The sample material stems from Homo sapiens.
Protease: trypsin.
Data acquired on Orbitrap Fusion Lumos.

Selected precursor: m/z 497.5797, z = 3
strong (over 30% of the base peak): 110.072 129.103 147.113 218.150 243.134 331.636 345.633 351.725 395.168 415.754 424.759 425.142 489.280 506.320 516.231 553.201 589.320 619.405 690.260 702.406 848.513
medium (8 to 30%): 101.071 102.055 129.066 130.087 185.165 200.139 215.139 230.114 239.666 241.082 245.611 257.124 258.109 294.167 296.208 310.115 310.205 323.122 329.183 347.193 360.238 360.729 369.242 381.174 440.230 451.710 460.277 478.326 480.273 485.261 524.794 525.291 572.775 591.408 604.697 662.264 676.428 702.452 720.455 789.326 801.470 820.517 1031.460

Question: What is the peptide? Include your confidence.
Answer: DGHDQHVLELEAK, very strong

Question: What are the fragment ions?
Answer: 101.07 imm(Q); 102.06 imm(E); 110.07 imm(H); 129.10 y1-18; 130.09 y1-17; 147.11 y1; 200.14 y2-18; 215.14 internal LE-28; 218.15 y2; 243.13 internal LE; 310.12 b3; 329.18 y3-18; 345.63 b6^2; 347.19 y3; 395.17 b7^2; 425.14 b4; 440.23 y11^3; 451.71 b8^2; 460.28 y4; 485.26 internal LELE; 516.23 b9^2; 524.79 y9-18^2; 525.29 y9-17^2; 553.20 b5; 572.78 b10^2; 589.32 y5; 662.26 a6; 690.26 b6; 702.41 y6; 789.33 b7; 801.47 y7; 1031.46 b9